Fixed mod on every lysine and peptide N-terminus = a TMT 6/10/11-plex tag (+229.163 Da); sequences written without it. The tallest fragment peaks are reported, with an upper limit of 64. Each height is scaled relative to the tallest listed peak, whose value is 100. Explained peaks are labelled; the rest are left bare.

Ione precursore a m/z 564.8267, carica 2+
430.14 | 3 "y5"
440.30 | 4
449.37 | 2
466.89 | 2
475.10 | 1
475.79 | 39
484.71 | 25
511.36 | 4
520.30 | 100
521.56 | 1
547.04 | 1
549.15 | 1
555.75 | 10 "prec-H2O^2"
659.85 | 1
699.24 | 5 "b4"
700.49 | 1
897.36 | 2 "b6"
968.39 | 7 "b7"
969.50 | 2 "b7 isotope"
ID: IINEPTAAA
Estimated confidence: 90%
Other possibilities: -
Formula: C47[13C]4H86N11[15N]O16
Precursor error: -0.1 ppm
Explained intensity: 14%
Backbone bonds with an ion: 3 of 8
Measured neutral mass: 1127.639 Da
Stretches of unproven order: I1-E4, P5-T6

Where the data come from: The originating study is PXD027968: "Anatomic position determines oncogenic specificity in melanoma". The sample material stems from Homo sapiens. Conditions of this sample: strain: WM3918; material: melanoma cells; genotype: CRKL overexpression; extract: anti-V5 immunoprecipitation; multiplexed groups: V5-tagged CRKL bait (6 replicates) and untagged CRKL control (5 replicates). Proteins were cut into peptides with trypsin. Fragment spectra were generated by CID and measured on Orbitrap Fusion Lumos. The fragment scans are low resolution (about ±0.5 m/z).